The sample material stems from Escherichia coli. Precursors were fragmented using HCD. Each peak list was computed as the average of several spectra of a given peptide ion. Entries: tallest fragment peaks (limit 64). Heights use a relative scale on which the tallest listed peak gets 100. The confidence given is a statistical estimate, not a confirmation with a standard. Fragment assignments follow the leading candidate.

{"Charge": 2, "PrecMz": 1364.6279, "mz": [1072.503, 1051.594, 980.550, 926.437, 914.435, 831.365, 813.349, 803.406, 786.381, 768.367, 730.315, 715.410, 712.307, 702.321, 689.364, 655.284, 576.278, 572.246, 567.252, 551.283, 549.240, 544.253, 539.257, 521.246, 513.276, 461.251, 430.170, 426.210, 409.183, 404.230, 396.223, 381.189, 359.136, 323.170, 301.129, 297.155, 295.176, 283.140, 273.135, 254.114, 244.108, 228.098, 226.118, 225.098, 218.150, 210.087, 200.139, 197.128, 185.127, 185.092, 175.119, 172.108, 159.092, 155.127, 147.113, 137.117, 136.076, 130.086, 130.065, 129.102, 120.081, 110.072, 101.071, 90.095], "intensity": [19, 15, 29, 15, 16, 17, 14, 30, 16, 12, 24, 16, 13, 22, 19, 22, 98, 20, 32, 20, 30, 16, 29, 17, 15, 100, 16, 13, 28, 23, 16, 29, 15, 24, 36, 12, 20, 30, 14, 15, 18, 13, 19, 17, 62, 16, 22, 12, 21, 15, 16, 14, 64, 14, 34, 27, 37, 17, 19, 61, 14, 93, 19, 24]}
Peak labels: 147.113 y1 +K, 218.150 y2 +A, 404.230 y3 +W, 461.251 y4 +G, 576.278 y5 +N[Deamidated], 689.364 y6 +L, 803.406 y7 +N, 567.252 b6, 730.315 b7 +Y, 831.365 b8 +T, 1072.503 b10 +LQ, 129.102 y1-H2O, 130.086 y1-NH3, 200.139 y2-H2O, 786.381 y7-NH3, 549.240 b6-H2O, 712.307 b7-H2O, 813.349 b8-H2O, 926.437 b9-H2O, 539.257 a6, 702.321 a7, 185.092 internal-PS, 225.098 internal-SH, 244.108 internal-GW, 273.135 internal-HY-CO, 301.129 internal-HY, 359.136 internal-N[Deamidated]GW, 409.183 internal-PSSH, 430.170 internal-N[Deamidated]GWA, 572.246 internal-PSSHY, 101.071 imm Q, 110.072 imm H, 136.076 imm Y, 159.092 imm W
Shortlist:
1) SAPSSHYTLQLSSSSNYDNLN[Deamidated]GWAK, 90%
Modifications: deamidation on N21 | Elemental formula: C118H174N32O43 | Bonds covered: 11 of 24 | Protein: Cell division protein DamX (damX, P11557) | Location: 342-366 | Order taken from the database: S1-H6, L9-Q10, L11-D18